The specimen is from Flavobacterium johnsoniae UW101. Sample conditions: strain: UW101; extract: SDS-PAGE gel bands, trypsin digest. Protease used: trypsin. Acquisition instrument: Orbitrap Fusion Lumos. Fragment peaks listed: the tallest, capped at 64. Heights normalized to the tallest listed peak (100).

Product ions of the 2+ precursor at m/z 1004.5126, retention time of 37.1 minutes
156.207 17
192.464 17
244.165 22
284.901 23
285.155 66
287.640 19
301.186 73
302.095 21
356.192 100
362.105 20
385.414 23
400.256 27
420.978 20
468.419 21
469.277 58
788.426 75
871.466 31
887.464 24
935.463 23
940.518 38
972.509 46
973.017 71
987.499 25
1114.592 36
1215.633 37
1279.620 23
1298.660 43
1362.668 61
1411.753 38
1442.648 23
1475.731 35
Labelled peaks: 356.19 is b4, 788.43 is y8, 301.19 is y3, 973.02 is p-CH4SO²⁺ 13C, 285.16 is b3, 1362.67 is y13-CH4SO, 469.28 is b5, 972.51 is p-CH4SO²⁺, 940.52 is b9-H2O, 1215.63 is y12-CH4SO, 1114.59 is y11-CH4SO, 871.47 is y9-CH4SO, 400.26 is y4, 935.46 is y9, 1279.62 is y12, 244.17 is y2
Call: GINALIM[Oxidation]TKDM[Oxidation]PGFSVGPK (secure, 99%)
Modified residues: oxidation on M7 and oxidation on M11; Elemental formula: C88H146N22O27S2; Calculated mass: 2007.0169 Da; Share of listed intensity explained: 68%; Bond coverage: 9 of 18; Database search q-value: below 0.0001; Observed mass: 2007.011 Da